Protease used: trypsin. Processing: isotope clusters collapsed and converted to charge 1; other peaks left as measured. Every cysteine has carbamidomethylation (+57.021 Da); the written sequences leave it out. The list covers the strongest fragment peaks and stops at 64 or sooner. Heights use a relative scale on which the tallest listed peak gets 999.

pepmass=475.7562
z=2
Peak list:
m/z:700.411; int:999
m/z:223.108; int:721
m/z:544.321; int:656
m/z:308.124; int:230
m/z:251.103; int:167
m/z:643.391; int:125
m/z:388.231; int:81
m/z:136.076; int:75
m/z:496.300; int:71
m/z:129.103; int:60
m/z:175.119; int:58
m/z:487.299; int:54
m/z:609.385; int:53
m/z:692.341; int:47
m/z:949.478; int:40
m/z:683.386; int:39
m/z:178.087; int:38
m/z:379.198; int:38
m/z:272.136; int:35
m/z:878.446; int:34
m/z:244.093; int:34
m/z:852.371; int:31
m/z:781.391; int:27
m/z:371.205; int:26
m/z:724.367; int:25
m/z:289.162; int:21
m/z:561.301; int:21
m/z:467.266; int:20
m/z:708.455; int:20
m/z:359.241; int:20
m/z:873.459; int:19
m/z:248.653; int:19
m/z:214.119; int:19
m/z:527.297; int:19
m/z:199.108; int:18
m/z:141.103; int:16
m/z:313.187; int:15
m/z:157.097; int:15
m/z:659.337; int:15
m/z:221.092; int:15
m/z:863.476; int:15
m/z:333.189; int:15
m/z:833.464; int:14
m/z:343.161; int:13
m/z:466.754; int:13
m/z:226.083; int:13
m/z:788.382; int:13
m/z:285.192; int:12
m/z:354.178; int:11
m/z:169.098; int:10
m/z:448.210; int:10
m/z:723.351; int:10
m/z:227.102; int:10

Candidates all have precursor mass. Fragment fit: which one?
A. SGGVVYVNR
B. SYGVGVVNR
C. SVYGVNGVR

Option B: SYGVGVVNR. Matched ions (b and y): 4 for A, 10 for B and 3 for C.

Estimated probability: 99%
Fragment ions: 700.411 y7+ | 223.108 a2+ | 544.321 y5+ | 308.124 b3+ | 251.103 b2+ | 643.391 y6+ | 388.231 y3+ | 136.076 imm Y | 129.103 int GV-CO | 175.119 y1+ | 487.299 y4+ | 683.386 y7-NH3+ | 272.136 y2-NH3+ | 371.205 y3-NH3+ | 289.162 y2+ | 214.119 int VN | 527.297 y5-NH3+ | 313.187 int VVN | 157.097 int GV | 221.092 int YG | 863.476 y8+ | 466.754 parent-H2O++